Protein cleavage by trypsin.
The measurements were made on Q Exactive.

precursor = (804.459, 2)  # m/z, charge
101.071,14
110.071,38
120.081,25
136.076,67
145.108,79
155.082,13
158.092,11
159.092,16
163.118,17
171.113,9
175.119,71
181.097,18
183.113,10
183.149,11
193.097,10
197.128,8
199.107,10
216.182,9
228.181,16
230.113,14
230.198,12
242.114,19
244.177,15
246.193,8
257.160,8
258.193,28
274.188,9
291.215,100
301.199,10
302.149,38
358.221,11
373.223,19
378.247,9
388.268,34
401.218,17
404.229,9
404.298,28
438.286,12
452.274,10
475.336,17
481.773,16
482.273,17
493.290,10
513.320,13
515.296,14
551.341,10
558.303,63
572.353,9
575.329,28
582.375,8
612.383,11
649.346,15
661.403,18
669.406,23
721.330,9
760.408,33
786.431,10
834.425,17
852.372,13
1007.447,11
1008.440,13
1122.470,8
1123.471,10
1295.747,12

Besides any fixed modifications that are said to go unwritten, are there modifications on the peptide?
Yes, namely an iTRAQ 4-plex tag on the N-terminus and an iTRAQ 4-plex tag on K11.

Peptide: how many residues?
The peptide is 11 residues long.

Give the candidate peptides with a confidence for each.
[+144.1021]-VNYQANIWALK[+144.1021], 0.99

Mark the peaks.
Q immonium at 101.071; Y immonium at 136.076; tag ion at 145.108; W immonium at 159.092; a1 at 216.182; b1 at 244.177; y1-NH3 at 274.188; y1 at 291.215; b2 at 358.221; y2 at 404.298; y3 at 475.336; a3 at 493.290; b4 at 649.346; b6 at 834.425

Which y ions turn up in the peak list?
y1, y2 and y3.

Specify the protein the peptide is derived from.
S-methyl-5'-thioadenosine phosphorylase (Mtap, Q9CQ65), residues 72 to 82.

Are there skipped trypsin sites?
No site was missed.